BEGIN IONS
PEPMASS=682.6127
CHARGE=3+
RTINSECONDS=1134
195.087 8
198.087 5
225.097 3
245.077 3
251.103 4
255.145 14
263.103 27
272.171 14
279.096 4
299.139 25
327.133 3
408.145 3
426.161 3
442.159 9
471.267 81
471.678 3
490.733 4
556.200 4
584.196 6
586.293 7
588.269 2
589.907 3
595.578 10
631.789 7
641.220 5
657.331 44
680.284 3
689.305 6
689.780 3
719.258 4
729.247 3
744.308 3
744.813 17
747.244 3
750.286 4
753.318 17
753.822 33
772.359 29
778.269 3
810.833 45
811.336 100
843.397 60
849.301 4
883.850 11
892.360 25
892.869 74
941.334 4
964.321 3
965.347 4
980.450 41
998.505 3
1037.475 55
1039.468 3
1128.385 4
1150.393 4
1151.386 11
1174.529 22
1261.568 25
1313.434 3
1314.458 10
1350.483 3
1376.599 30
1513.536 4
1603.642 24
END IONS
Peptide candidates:
- (+42.01)-GYYDEDSHGHADADAQPR: 99%
Theoretical neutral mass: 2044.8147 Da
Bonds covered: 14 of 17
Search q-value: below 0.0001
Protein: Translation elongation factor IF5A C-terminal domain-containing protein (SMACR_01601, A0A8S8ZZ67)
Residues: 2-19
Organism: Sordaria macrospora
Order taken from the database: G1-Y2, A15-Q16, P17-R18
Peak identities: 272.171 is y2 | 471.267 is y4 | 586.293 is y5 | 657.331 is y6 | 772.359 is y7 | 843.397 is y8 | 980.450 is y9 | 490.733 is y9(2+) | 1037.475 is y10 | 1174.529 is y11 | 1261.568 is y12 | 1376.599 is y13 | 753.318 is y14(2+) | 810.833 is y15(2+) | 892.360 is y16(2+) | 263.103 is b2 | 426.161 is b3 | 255.145 is y2-NH3 | 680.284 is y13-NH3(2+) | 744.308 is y14-H2O(2+) | 744.813 is y14-NH3(2+) | 1603.642 is y15-NH3 | 883.850 is y16-NH3(2+) | 195.087 is int(HG) | 225.097 is int(SH) | 245.077 is int(DE) | 251.103 is int(YD-CO) | 279.096 is int(YD) | 299.139 is int(YY-CO) | 327.133 is int(YY) | 442.159 is int(YYD)

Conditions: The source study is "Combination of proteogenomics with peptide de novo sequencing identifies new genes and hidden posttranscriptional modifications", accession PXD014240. Biological source: Sordaria macrospora. Conditions of this sample: strain: R19027 (wild type); genotype: wild type; genome: PRJNA391581; material: mycelium; time: 7 days; medium: BMM liquid medium; method: trypsin digestion, pH 8. Enzyme: trypsin.